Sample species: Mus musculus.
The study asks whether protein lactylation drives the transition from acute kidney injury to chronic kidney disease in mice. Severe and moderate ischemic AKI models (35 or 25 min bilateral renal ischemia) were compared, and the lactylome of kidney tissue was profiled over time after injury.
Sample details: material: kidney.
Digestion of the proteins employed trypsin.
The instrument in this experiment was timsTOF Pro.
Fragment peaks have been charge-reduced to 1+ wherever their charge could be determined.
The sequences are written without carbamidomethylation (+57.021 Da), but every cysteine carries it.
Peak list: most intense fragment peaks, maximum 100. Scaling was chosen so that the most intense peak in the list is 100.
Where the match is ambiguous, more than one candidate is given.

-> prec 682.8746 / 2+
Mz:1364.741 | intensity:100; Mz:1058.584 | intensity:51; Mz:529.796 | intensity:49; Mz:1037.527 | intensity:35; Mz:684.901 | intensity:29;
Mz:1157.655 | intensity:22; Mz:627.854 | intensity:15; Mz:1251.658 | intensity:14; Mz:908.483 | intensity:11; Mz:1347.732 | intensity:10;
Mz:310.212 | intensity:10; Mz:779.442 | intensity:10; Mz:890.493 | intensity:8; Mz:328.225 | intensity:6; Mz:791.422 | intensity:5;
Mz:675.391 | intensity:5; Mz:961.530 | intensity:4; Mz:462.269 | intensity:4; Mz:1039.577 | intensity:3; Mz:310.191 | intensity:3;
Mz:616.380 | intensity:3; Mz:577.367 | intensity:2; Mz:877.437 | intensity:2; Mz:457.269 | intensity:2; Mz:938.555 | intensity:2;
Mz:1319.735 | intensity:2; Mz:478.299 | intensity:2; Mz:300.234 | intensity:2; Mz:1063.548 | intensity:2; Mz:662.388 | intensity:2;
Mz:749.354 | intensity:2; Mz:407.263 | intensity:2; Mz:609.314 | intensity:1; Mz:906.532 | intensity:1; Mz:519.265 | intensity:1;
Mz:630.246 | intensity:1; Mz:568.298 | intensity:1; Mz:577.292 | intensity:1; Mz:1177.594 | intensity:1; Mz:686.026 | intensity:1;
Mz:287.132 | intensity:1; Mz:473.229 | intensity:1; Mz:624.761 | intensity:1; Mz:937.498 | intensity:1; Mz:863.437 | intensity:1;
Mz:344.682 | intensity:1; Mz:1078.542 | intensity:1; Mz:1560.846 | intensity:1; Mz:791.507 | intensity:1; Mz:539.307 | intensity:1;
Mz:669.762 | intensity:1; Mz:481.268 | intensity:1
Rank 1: LK(+86.04)EEYQSLIR
Certainty: 90%
Other candidates: none
Elemental formula: C61H101N15O20; Explained intensity: 44%; Backbone bonds with an ion: 6 of 9; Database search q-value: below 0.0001; From protein: Ubiquitin-fold modifier-conjugating enzyme 1 (Ufc1, Q9CR09); Residues: 32-41; Species: Mus musculus; Order not shown by the fragments: S7-R10
Peak identities: 1364.741 precursor | 1037.527 y8 | 1251.658 y9 | 908.483 y7 | 310.212 b2-H2O | 779.442 y6 | 328.225 b2 | 616.380 y5 | 877.437 b6 | 457.269 b3 | 519.265 y8(2+) | 568.298 b4-H2O